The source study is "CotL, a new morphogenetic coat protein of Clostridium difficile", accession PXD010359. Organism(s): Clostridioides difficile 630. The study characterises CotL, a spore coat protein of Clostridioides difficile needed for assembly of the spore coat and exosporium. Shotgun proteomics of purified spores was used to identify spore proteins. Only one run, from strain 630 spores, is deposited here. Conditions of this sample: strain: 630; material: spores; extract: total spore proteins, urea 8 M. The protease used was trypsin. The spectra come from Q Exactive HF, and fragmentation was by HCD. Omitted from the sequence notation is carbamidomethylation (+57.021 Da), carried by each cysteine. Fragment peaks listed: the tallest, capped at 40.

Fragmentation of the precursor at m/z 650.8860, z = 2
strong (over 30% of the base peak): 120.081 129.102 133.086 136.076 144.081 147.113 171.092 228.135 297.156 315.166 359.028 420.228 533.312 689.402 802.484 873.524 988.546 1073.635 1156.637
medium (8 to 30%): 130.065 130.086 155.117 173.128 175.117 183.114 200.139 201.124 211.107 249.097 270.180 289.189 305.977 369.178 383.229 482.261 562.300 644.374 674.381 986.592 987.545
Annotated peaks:
y_1-H2O+	129.102
y_1-NH3+	130.086
y_1+	147.113
a_2+	200.139
y_2-NH3+	201.124
b_2-NH3+	211.107
b_2+	228.135
int. LGV	270.180
y_3+	289.189
b_3-H2O+	297.156
b_3+	315.166
y_4+	420.228
b_5-NH3+	482.261
y_5+	533.312
y_7+	689.402
y_8+	802.484
y_9+	873.524
y_11+	1073.635
Possible identities:
1. LNSIALGVLMAAK (99%)
Modifications: none
Elemental formula: C58H105N15O16S
Calculated mass: 1299.7584 Da
Precursor mass error: -0.8 ppm
Intensity explained: 54%
Cleavages seen: 9 of 12
Source protein: Phosphate butyryltransferase (ptb, Q18CK4)
Neutral mass: 1299.757 Da